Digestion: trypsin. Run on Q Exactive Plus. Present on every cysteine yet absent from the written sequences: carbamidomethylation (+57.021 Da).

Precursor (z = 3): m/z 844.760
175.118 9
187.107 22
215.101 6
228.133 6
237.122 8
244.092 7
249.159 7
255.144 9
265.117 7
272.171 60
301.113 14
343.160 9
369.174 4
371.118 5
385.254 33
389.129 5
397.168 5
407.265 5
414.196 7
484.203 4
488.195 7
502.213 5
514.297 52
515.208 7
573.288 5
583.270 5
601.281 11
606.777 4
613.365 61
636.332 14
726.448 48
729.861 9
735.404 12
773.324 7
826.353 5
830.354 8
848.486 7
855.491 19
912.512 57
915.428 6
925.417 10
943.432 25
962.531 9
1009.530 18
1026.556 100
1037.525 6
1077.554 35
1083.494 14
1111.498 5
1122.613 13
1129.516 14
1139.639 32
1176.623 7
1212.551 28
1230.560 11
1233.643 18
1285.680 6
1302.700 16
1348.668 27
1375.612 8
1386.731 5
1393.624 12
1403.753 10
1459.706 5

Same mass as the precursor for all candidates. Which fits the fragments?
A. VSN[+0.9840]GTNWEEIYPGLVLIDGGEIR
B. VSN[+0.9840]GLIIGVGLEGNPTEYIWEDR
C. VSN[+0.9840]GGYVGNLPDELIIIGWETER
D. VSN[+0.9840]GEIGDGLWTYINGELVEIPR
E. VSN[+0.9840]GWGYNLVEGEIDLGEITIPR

VSN[+0.9840]GEIGDGLWTYINGELVEIPR, candidate D.

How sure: very likely
Peak identities: y1 (175.118) | y2 (272.171) | y3 (385.254) | y4 (514.297) | y5 (613.365) | y6 (726.448) | y7 (855.491) | y8 (912.512) | y9 (1026.556) | y10 (1139.639) | y11 (1302.700) | y12 (1403.753) | b2 (187.107) | b5 (488.195) | b6 (601.281) | b8 (773.324) | b9 (830.354) | b10 (943.432) | b11 (1129.516) | b12 (1230.560) | b13 (1393.624) | y2-NH3 (255.144) | y9-NH3 (1009.530) | y10-NH3 (1122.613) | y11-NH3 (1285.680) | y12-NH3 (1386.731) | b6-H2O (583.270) | b10-H2O (925.417) | b11-H2O (1111.498) | b12-H2O (1212.551) | b13-H2O (1375.612) | a6 (573.288) | internal IN (228.133) | internal TY-CO (237.122) | internal TY (265.117) | internal NGE (301.113) | internal IGDG (343.160) | internal SN[+0.9840]GE (389.129) | internal INGE (414.196)